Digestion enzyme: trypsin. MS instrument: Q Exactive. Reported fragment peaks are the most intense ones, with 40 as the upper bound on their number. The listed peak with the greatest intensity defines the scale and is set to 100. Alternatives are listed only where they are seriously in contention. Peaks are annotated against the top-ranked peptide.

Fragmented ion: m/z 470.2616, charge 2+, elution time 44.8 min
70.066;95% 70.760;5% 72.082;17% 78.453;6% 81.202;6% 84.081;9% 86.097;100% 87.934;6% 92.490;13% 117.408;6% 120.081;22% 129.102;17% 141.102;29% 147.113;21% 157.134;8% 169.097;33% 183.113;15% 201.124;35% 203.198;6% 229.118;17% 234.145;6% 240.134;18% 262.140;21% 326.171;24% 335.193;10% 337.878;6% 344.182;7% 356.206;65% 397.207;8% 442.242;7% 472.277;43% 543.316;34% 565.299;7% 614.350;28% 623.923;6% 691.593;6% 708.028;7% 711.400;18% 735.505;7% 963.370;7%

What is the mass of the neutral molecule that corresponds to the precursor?
938.509 Da [(m/z − 1.00728) × 2].

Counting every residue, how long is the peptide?
Its length is 9 residues.

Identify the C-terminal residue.
Lysine [K].

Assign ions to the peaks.
147.11  y1 +K
262.14  y2 +D
472.28  y4 +PL
543.32  y5 +A
614.35  y6 +A
711.40  y7 +P
356.21  y7(2+)
229.12  b2 +ID
326.17  b3 +P
397.21  b4 +A
565.30  b6 +AP
129.10  y1-H2O
201.12  a2
141.10  PA-CO internal
169.10  PA internal
240.13  PAA internal
70.07  Imm-P
84.08  Imm-K-NH3
86.10  Imm-L/I

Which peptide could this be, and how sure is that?
IDPAAPLDK [99%]